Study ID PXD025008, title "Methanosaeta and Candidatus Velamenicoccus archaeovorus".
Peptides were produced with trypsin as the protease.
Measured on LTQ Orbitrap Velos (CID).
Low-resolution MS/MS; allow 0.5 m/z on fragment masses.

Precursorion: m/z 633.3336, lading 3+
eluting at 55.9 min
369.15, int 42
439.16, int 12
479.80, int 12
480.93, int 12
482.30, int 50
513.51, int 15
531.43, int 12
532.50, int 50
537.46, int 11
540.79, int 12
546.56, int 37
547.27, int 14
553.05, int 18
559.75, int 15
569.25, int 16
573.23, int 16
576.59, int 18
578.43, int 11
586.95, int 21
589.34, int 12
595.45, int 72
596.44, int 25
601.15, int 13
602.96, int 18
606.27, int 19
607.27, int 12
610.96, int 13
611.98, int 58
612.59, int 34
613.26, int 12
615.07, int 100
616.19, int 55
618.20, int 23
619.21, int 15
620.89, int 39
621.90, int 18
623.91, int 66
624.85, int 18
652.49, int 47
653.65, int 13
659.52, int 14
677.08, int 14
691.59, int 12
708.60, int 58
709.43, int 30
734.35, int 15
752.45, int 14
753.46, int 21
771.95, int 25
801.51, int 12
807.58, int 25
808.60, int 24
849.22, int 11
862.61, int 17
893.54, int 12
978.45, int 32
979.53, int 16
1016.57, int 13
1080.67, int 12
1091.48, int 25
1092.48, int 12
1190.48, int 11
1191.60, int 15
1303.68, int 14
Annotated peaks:
* 369.15 = y3 +GHR
* 482.30 = y4 +L
* 595.45 = y5 +I
* 708.60 = y6 +L
* 807.58 = y7 +V
* 532.50 = y14+++
* 734.35 = b6
* 978.45 = b8 +ED
* 1091.48 = b9 +I
* 546.56 = b9++
* 1303.68 = b11 +VL
* 652.49 = b11++
* 862.61 = b15++
* 578.43 = y5-NH3
* 537.46 = b9-H2O++
* 586.95 = b10-H2O++
* 596.44 = y5 M+1
* 709.43 = y6 M+1
* 979.53 = b8 M+1
* 1092.48 = b9 M+1
Peptide candidates: {"M(+15.99)RDVTDEDIVLILGHR": "99%"}
Elemental formula: C80H136N24O27S; Precursor mass error: +3.3 ppm; Explained intensity: 40%; Cleavages seen: 9 of 15; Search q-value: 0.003; Order not fixed by the main ion series: M1-R2, D3-D6, E7-D8, G14-H15